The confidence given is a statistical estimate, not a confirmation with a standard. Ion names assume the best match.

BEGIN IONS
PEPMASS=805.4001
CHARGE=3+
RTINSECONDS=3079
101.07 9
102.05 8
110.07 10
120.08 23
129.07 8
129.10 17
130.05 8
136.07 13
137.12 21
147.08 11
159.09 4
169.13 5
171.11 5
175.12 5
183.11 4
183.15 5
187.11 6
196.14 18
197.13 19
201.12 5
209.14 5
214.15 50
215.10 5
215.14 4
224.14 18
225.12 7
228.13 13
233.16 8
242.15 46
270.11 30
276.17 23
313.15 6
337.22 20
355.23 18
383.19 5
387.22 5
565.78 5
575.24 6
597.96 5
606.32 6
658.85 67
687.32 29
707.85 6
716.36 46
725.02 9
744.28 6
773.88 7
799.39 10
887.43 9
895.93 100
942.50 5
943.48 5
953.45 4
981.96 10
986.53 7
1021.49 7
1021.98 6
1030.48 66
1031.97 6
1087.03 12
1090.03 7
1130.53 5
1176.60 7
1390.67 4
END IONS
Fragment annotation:
mz,ion
101.07,a1
102.05,imm(E)
120.08,imm(F)
171.11,int(VA)
175.12,y1
214.15,a2
224.14,b2-H2O
225.12,b2-NH3
228.13,int(QV)
242.15,b2
270.11,int(PGD)
276.17,y2
313.15,int(PSQ)
337.22,b3-H2O
355.23,b3
383.19,int(LPGD)
606.32,b6-H2O
658.85,y12++
687.32,y19+++
707.85,y13-NH3++
716.36,y13++
725.02,y20+++
773.88,y14++
799.39,p-H2O+++
887.43,y16-NH3++
895.93,y16++
953.45,y17++
981.96,y18++
986.53,y9
1021.98,y19-NH3++
1030.48,y19++
1087.03,y20++
Proposed sequence: QILPGDPFDN(deam)SSRPSQVVAETR
Confidence in the match: firm
Could also be: none
Calculated mass: 2413.1874 Da
Bond coverage: 11 of 21
Organism: Homo sapiens
Stretches of unproven order: Q1-I2, P7-F8, S11-R13, P14-E20

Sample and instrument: Sampled organism(s): Homo sapiens. The sample: material: cell lysate; method: SILAC, Q Exactive; silac pair: MCF-10A vs MCF-7. Fragment ions were generated by HCD.